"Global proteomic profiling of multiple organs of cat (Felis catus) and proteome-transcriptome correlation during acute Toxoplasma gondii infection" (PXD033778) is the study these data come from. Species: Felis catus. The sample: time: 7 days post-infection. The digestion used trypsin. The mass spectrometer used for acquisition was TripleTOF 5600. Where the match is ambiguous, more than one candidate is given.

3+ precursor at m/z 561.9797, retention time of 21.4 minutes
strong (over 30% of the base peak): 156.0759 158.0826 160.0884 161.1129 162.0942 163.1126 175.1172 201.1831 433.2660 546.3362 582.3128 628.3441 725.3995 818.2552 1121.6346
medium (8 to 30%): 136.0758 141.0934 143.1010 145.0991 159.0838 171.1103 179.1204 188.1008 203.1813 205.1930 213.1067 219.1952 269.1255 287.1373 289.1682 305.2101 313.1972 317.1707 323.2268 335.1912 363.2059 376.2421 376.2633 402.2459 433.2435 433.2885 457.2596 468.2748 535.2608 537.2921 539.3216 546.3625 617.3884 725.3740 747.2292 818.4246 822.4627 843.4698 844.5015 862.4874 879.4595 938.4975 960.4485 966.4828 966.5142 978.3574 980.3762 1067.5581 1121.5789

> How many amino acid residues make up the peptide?
A total of 14 residues.

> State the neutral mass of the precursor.
Take the m/z, subtract 1.00728, multiply what remains by 3, and you get 1682.917 Da.

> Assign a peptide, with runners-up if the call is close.
(itraq8)-QIATSGPPPEGGLR (prob. 99%)

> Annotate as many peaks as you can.
175.1172 = y(1) | 363.2059 = y(7)++ | 402.2459 = y(4) | 433.2660 = b(1) | 546.3625 = b(2) | 617.3884 = b(3) | 628.3441 = y(6) | 725.3995 = y(7) | 822.4627 = y(8) | 862.4874 = b(6) | 879.4595 = y(9) | 966.5142 = y(10) | 1067.5581 = y(11) | 1121.5789 = y(12)-NH3

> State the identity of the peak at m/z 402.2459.
Identity of m/z 402.2459: y(4) - the last 4 residues (GGLR), charge 1+.

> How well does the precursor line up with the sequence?
Calculated m/z: 561.9826; error: -5.1 ppm.

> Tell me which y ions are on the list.
y1, y4, y6, y7, y8, y9, y10 and y11.

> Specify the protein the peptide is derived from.
Small VCP interacting protein (SVIP, A0ABI7YRD1), residues 60 to 73.